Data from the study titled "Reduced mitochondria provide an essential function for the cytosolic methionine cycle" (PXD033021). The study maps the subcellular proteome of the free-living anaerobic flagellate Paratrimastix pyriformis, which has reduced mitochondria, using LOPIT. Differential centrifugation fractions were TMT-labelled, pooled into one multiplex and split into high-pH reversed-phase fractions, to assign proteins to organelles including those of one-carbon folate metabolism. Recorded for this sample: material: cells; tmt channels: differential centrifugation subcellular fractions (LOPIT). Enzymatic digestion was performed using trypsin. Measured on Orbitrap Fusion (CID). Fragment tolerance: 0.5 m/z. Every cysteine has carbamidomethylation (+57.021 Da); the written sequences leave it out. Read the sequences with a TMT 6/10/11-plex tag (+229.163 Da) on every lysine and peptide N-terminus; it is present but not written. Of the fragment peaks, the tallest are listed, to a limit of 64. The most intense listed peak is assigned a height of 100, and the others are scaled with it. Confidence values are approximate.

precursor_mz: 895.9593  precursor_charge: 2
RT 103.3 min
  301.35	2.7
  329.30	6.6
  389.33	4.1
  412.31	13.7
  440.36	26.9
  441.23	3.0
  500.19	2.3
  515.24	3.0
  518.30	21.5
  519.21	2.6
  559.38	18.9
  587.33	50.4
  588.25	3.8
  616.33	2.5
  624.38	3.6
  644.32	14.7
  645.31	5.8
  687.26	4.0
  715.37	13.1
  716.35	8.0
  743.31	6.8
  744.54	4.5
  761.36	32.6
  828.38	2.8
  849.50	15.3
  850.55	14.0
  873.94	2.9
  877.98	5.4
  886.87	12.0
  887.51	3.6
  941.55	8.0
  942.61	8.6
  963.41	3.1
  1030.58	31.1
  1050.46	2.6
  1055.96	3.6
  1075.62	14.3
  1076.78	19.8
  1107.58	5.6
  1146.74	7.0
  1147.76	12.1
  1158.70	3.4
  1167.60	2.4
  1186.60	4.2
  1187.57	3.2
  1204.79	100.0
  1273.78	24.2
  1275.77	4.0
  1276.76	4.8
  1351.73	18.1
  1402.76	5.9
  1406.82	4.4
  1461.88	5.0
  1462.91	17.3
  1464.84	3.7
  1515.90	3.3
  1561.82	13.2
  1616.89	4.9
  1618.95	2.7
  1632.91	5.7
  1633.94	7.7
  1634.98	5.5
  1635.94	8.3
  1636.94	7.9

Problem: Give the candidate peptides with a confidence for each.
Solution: PLFPGSSDQDELTR
Match confidence: 99%

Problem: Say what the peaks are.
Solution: 389.33 y3, 412.31 a2, 440.36 b2, 441.23 b2 isotope, 500.19 y4-H2O, 518.30 y4, 519.21 y4 isotope, 559.38 a3, 587.33 b3, 588.25 b3 isotope, 616.33 y5-NH3, 743.31 y6-H2O, 761.36 y6, 828.38 b6, 886.87 precursor-H2O²⁺, 963.41 y8, 1030.58 b8, 1050.46 y9, 1107.58 y10, 1158.70 b9, 1186.60 y11-H2O, 1204.79 y11, 1273.78 b10, 1351.73 y12, 1402.76 b11, 1464.84 y13, 1515.90 b12, 1616.89 b13

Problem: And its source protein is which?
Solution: Cell division control protein 2 (PAPYR_7842, A0ABQ8UDE9), residues 280 to 293.

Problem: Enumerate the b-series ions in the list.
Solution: b2, b3, b6, b8, b9, b10, b11, b12 and b13.

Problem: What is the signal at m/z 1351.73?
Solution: The annotation at m/z 1351.73 is y12, which stands for the last 12 residues (FPGSSDQDELTR), charge 1+.